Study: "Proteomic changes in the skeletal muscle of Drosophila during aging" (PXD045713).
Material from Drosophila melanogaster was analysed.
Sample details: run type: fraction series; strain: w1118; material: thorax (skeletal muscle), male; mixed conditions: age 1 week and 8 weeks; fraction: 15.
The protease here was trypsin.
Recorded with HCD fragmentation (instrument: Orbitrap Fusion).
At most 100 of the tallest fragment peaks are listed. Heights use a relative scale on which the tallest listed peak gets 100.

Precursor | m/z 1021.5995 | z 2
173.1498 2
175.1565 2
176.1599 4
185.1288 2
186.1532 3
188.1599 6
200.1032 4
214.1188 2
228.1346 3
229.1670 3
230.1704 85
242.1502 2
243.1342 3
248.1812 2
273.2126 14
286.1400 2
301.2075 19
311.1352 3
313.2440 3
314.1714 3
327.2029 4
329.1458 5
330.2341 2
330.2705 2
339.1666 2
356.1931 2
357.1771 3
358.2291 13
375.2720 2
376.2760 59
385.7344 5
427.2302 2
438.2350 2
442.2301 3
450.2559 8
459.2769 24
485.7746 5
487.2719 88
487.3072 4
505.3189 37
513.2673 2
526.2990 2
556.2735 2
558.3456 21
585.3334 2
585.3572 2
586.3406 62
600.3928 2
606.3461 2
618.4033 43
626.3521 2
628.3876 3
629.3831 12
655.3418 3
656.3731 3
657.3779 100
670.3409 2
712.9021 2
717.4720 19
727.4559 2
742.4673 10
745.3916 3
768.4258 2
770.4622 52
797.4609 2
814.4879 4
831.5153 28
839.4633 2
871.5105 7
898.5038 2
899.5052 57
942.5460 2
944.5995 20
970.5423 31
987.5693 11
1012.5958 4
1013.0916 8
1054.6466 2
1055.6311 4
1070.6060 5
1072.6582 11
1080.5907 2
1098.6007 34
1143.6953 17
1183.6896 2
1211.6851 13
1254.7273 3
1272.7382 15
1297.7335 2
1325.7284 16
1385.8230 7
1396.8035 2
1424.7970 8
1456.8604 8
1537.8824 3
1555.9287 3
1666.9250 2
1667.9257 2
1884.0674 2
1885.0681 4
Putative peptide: [TMT6plex]-AGEVAIEAQLNVLEK[TMT6plex] (99%)
Modifications: a TMT 6/10/11-plex tag on the N-terminus and a TMT 6/10/11-plex tag on K15; Formula: C85[13C]8H158N20[15N]2O28; Theoretical neutral mass: 2041.1825 Da; Intensity explained: 91%; Protein's organism: Drosophila melanogaster; Measured neutral mass: 2041.184 Da
Fragment annotation: 185.1288 internal AI, 200.1032 internal AQ, 214.1188 internal NV, 228.1346 internal LN, 230.1704 cleaved tag, 242.1502 internal QL, 243.1342 internal IE, 273.2126 a1, 286.1400 internal GEV, 301.2075 b1, 311.1352 internal EAQ-H2O, 314.1714 internal AIE, 327.2029 internal LNV, 329.1458 internal EAQ, 330.2341 a2, 356.1931 internal QLN, 357.1771 internal GEVA, 358.2291 b2, 376.2760 y1, 427.2302 internal AQLN, 442.2301 internal IEAQ, 459.2769 a3, 487.2719 b3, 487.3072 y2-H2O, 505.3189 y2, 558.3456 a4, 586.3406 b4, 600.3928 y3-H2O, 618.4033 y3, 629.3831 a5, 657.3779 b5, 717.4720 y4, 742.4673 a6, 770.4622 b6, 814.4879 y5-NH3, 831.5153 y5, 871.5105 a7, 899.5052 b7, 942.5460 a8, 944.5995 y6, 970.5423 b8, 1012.5958 precursor-H2O^2, 1013.0916 precursor-NH3^2, 1054.6466 y7-H2O, 1055.6311 y7-NH3, 1070.6060 a9, 1072.6582 y7, 1080.5907 b9-H2O, 1098.6007 b9, 1143.6953 y8, 1183.6896 a10, 1211.6851 b10, 1254.7273 y9-H2O, 1272.7382 y9, 1297.7335 a11, 1325.7284 b11, 1385.8230 y10, 1396.8035 a12, 1424.7970 b12, 1456.8604 y11, 1537.8824 b13, 1555.9287 y12, 1666.9250 b14, 1667.9257 b14 13C